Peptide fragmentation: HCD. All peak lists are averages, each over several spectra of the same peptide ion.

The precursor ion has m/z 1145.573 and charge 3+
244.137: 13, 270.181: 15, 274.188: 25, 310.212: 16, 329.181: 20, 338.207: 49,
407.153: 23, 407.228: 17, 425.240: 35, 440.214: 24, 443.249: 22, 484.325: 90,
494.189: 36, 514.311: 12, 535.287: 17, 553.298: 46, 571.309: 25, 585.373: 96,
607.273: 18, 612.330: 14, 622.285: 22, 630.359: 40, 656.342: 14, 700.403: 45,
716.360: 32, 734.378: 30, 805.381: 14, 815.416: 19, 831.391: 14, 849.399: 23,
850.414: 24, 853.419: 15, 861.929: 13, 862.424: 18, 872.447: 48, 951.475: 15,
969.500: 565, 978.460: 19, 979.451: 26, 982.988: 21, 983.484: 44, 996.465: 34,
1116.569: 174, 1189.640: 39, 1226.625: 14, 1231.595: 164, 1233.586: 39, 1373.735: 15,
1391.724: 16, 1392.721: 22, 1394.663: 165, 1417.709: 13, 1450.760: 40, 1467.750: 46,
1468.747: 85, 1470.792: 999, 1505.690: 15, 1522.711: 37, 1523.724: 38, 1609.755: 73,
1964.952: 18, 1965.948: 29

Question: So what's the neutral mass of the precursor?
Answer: The neutral mass is 3433.697 Da, from (m/z − 1.00728) × 3.

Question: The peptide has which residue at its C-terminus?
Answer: R, that is, arginine.

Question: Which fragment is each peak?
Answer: y2 (274.188) | y4 (484.325) | y5 (585.373) | y6 (700.403) | y7 (815.416) | y8 (872.447) | y9 (969.500) | y10 (1116.569) | y11 (1231.595) | y12 (1394.663) | y13 (1522.711) | y14 (1609.755) | y14++ (805.381) | y15++ (861.929) | y17 (1964.952) | y17++ (982.988) | y13-NH3 (1505.690) | y15-NH3++ (853.419) | internal-PIV (310.212) | internal-LSQ (329.181) | internal-QYD (407.153) | internal-ELLS (443.249) | internal-SQYD (494.189) | y15++ iso1 (862.424) | y17++ iso1 (983.484) | y13 iso1 (1523.724) | y17 iso1 (1965.948)

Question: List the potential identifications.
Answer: EELLELVEMEVRELLSQYDFPGDDTPIVR
Assignment confidence: 99%

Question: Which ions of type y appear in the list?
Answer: y2, y4, y5, y6, y7, y8, y9, y10, y11, y12, y13, y14, y15 and y17.